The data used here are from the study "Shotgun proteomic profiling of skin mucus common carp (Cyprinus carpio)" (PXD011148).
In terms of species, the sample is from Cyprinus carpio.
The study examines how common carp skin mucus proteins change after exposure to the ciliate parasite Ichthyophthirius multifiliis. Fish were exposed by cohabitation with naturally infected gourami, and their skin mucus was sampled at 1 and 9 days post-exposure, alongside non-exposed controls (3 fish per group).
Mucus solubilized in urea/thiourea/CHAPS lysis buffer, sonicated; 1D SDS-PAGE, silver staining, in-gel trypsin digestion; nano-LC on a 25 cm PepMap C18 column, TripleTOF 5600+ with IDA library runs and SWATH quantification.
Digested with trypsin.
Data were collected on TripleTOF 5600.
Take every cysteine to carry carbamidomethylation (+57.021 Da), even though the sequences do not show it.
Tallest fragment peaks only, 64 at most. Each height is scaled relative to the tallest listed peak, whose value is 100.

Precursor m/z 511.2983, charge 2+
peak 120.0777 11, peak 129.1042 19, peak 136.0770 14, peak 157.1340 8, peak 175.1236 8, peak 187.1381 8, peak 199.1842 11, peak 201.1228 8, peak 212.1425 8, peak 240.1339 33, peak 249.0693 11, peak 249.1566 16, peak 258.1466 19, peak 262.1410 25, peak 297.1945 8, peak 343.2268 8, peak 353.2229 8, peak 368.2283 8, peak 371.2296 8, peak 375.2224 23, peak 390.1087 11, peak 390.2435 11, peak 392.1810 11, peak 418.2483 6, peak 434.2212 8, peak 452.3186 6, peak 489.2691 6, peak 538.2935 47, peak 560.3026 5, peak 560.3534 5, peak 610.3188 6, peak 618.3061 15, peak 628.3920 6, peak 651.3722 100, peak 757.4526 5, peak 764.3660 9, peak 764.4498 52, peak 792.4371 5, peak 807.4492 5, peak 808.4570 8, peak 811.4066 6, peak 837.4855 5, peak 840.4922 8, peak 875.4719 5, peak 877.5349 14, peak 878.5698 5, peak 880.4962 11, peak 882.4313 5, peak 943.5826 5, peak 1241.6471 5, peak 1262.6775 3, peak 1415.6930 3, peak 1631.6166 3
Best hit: GSLILYLDK, probability 60%; alternatively GSLIIYIDK, probability 25%; alternatively GSLIIYLDK, probability 10%
The sequence fits with Ile and with Leu.
Neutral mass: 1020.582 Da
Ion assignments for the leading candidate:
y5 651.3722
y6 764.4498
y4 538.2935
b3-H2O 240.1339
y2 262.1410
y3 375.2224
y1-H2O 129.1042
b3 258.1466
imm(Y) 136.0770
y7 877.5349
YLD internal 392.1810
b4-H2O 353.2229
b4 371.2296
SL internal 201.1228
b8 875.4719